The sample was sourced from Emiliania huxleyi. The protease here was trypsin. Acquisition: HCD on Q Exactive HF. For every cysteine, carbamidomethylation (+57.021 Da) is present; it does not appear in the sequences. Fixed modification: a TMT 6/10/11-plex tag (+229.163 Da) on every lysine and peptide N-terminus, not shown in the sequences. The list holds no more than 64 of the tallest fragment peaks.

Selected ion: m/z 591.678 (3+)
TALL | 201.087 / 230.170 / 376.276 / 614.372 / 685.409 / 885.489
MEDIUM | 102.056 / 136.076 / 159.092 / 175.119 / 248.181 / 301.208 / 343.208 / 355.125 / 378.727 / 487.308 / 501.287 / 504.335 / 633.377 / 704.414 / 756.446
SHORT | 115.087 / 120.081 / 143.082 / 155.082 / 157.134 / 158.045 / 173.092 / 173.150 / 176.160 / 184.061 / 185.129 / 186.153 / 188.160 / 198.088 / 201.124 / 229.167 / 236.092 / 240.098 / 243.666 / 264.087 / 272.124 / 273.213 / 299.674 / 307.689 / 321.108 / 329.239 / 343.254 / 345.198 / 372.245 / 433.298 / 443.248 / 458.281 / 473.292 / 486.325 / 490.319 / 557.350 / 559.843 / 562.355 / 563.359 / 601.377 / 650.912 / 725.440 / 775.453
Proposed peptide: AAELAAELAAEQK [very high, 99%]
PTMs: only the fixed ones
Molecular formula: C72[13C]8H135N17[15N]2O25
Calculated monoisotopic mass: 1772.0086 Da
Intensity explained: 66%
Cleavages seen: 12 of 12
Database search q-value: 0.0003
Residues whose order the peaks leave open: none
Explained peaks: {"376.276": "y_1", "504.335": "y_2", "633.377": "y_3", "704.414": "y_4", "775.453": "y_5", "301.208": "b_1", "372.245": "b_2", "501.287": "b_3", "614.372": "b_4", "685.409": "b_5", "756.446": "b_6", "885.489": "b_7", "486.325": "y_2-H2O", "487.308": "y_2-NH3", "273.213": "a_1", "473.292": "a_3", "115.087": "int(AA-CO)", "143.082": "int(AA)", "157.134": "int(LA-CO)", "173.092": "int(AE-CO)", "185.129": "int(LA)", "201.087": "int(AE)", "272.124": "int(AAE)", "102.056": "Imm-E", "230.170": "intact tag"}